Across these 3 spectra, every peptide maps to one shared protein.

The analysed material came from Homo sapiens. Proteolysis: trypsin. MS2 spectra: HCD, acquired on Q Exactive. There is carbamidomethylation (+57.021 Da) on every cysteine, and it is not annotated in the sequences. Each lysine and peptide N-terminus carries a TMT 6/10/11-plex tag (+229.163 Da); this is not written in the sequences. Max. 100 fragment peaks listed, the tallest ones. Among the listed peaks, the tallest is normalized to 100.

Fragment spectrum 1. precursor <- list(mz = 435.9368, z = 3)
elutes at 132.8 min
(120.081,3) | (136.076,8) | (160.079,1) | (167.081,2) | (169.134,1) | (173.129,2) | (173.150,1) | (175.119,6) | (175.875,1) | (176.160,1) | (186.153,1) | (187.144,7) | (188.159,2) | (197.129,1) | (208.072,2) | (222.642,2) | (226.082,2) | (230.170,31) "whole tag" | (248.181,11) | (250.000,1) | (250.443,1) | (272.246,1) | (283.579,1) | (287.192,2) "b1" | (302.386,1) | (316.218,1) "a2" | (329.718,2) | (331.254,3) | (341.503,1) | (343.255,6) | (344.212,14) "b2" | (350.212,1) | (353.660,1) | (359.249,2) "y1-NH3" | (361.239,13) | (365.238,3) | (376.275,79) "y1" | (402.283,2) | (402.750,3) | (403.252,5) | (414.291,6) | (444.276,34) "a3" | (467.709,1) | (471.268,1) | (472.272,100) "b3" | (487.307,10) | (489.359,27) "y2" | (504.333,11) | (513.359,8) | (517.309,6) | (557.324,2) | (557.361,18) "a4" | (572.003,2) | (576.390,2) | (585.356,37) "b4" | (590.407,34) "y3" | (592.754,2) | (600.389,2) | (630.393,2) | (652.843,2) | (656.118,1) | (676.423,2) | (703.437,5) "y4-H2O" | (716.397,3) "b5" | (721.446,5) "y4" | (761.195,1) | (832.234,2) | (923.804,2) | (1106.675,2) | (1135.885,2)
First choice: GGQIMTLK
Confidence in the match: 99%

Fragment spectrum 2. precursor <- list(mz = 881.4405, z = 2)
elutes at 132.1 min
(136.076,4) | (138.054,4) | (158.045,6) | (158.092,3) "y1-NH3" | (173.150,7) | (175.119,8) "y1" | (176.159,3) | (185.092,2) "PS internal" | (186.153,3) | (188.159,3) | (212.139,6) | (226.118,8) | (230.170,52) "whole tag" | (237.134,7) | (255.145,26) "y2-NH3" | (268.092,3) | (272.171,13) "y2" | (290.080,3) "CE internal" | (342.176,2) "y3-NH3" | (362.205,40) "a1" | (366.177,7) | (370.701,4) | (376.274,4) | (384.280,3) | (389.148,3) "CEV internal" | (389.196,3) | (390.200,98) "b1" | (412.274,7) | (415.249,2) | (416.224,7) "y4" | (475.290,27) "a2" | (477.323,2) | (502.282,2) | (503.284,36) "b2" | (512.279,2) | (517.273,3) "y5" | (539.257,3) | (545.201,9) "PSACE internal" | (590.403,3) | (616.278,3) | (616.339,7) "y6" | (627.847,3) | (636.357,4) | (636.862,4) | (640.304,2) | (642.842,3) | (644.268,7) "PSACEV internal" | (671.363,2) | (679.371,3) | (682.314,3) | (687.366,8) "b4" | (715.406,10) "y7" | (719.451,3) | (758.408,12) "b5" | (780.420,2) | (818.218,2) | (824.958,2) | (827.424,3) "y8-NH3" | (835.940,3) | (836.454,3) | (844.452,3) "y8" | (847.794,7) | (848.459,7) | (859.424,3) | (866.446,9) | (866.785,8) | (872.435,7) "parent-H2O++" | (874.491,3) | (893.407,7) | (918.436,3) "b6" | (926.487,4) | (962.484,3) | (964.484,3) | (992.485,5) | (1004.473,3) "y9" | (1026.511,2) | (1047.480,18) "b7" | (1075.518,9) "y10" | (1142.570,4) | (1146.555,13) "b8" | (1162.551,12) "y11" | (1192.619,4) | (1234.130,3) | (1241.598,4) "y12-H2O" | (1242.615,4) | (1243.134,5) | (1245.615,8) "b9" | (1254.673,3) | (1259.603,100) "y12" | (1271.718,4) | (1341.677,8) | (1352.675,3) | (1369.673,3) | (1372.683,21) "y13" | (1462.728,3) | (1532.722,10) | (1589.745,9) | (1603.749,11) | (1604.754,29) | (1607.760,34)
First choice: CLPSACEVVTGSPR
Confidence in the match: 99%

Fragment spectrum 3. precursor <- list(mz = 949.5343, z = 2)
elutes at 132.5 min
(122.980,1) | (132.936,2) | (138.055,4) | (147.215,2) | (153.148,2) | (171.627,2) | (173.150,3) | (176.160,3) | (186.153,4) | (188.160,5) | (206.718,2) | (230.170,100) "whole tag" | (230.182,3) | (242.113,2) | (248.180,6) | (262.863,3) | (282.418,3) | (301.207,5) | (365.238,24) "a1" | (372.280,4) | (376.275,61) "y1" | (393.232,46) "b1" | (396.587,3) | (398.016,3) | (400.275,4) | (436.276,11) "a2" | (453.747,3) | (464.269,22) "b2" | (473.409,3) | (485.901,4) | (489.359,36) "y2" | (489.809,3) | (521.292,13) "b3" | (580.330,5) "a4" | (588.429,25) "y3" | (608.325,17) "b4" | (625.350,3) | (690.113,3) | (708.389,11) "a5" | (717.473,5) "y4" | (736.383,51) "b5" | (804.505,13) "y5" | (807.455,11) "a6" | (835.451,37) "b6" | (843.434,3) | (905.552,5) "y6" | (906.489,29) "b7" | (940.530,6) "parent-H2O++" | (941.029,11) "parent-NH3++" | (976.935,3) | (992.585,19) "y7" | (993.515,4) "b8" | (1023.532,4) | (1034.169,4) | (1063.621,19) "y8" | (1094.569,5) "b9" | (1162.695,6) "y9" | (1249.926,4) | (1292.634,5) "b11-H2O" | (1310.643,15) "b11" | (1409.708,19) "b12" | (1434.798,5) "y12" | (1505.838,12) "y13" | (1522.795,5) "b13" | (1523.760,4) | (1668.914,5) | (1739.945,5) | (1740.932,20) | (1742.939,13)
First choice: YAGSQVASTSEVLK
Confidence in the match: 99%

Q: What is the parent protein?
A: von Willebrand factor (VWF, P04275).